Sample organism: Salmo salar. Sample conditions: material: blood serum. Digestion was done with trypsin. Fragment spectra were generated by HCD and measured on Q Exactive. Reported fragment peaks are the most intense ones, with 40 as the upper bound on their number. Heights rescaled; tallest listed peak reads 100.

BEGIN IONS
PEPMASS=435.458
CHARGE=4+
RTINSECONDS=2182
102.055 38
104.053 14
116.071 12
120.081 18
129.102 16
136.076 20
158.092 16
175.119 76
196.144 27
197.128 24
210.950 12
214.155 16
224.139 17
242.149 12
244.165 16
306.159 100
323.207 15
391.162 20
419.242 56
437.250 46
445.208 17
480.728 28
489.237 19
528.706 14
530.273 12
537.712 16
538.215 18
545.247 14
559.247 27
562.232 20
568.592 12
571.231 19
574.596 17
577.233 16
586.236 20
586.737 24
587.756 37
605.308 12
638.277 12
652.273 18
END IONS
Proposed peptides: {"QLVNLPSGSAEGEIMR and a calcium ion in place of two protons (+37.947 Da), position not fixed by the fragments": 0.40}
Precursor neutral mass: 1737.803 Da
Peaks accounted for: immonium E 102.055; immonium M 104.053; y1-NH3+ 158.092; y1+ 175.119; a2+ 214.155; b2-H2O+ 224.139; b2+ 242.149; y2+ 306.159; b3-H2O+ 323.207; y3+ 419.242; b4-H2O+ 437.250; y10-H2O++ 528.706; y4-H2O+ 530.273; y10++ 537.712; y10++ 13C 538.215; y11-H2O++ 577.233; y11++ 586.236; y11++ 13C 586.737; y5+ 605.308